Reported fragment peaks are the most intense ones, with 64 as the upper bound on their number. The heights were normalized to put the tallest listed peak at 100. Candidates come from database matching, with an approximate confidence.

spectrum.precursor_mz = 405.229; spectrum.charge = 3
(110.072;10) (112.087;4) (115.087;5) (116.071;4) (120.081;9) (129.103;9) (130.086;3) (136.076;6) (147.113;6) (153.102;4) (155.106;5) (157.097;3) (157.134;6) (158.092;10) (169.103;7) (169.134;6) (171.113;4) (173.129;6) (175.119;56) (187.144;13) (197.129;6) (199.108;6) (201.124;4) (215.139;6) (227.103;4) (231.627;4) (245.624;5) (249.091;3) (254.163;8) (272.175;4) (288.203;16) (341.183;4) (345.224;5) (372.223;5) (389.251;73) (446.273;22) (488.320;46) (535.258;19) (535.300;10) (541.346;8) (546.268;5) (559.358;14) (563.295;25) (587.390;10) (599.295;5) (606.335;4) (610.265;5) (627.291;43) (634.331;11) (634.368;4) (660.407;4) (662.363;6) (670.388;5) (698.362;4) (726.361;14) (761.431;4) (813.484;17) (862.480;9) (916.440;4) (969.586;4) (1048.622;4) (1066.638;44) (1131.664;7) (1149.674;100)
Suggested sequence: M[Oxidation]PRPEVVTIR, probability 0.99
Chemical formula: C52H92N16O15S; Calculated mass: 1212.6649 Da; Bond coverage: 8 of 9; Source protein: Piwi-like protein Siwi (LOC118265711, A0A2H1VJ96); Location: 556-565; Taxon: Spodoptera frugiperda
Fragment ions:
112.09  immonium R-NH3
158.09  y1-NH3
173.13  int VT-CO
175.12  y1
187.14  int TI-CO
197.13  int TI-H2O
199.11  int PE-CO
201.12  int VT
215.14  int TI
227.10  int PE
254.16  int PR
288.20  y2
372.22  y3-NH3
389.25  y3
488.32  y4
563.30  b5-CH4SO
587.39  y5
599.30  a5
610.27  b5-NH3
627.29  b5
662.36  b6-CH4SO
698.36  a6
726.36  b6
761.43  b7-CH4SO
813.48  y7
862.48  b8-CH4SO
969.59  y8
1048.62  y9-H2O
1066.64  y9

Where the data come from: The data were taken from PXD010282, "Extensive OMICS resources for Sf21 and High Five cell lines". Species listed for the study: Spodoptera frugiperda and Trichoplusia ni. Conditions of this sample: strain: Sf21; material: cells; extract: tryptic peptides, high pH reversed-phase prefractionated; method: MaxQuant Andromeda peak list, HCD FTMS. Digestion protease: trypsin. Fragment peaks have been charge-reduced to 1+ wherever their charge could be determined.